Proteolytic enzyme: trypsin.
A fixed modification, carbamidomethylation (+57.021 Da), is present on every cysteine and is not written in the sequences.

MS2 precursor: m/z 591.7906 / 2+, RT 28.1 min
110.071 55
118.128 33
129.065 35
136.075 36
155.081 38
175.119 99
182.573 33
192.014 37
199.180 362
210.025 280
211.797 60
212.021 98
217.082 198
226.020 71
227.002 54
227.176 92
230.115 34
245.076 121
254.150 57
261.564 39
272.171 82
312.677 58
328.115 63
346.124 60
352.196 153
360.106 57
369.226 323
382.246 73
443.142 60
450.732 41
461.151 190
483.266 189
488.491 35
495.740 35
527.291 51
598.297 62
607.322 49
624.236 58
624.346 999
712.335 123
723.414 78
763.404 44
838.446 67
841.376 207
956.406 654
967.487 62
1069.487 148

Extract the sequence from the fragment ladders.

The neutral mass is 1181.567 Da for the 2+ precursor at m/z 591.7906.

In the y series, reading runs from the C-terminus and begins at water plus a proton (19.018):
y1 175.119: +156.101 = R
y2 272.171: +97.052 = P
y3 369.226: +97.055 = P
y4 483.266: +114.040 = N
y5 598.297: +115.031 = D
y6 712.335: +114.038 = N
y7 841.376: +129.041 = E
y8 956.406: +115.030 = D
y9 1069.487: +113.081 = L/I
MH+ - last y ion: 113.09 = L/I

The spectrum is assigned to ILDENDNPPR, calculated mass 1181.568 Da. The masses do not tell L from I, so that choice is not read from the ladders.

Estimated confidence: 0.99
Assignments: y1 175.119; a2 199.180; b2 227.176; internal-DE 245.076; y2 272.171; y3-NH3 352.196; y3 369.226; y4 483.266; y5 598.297; y6 712.335; y7 841.376; y8 956.406; y9 1069.487
Apparently also in the isolation window: TDEDVPSAPPR (2+, m/z 592.28): b2 217.082; b3 346.124; b4 461.151; y5 527.291; y6 624.346; y7 723.414; y8 838.446; y9 967.487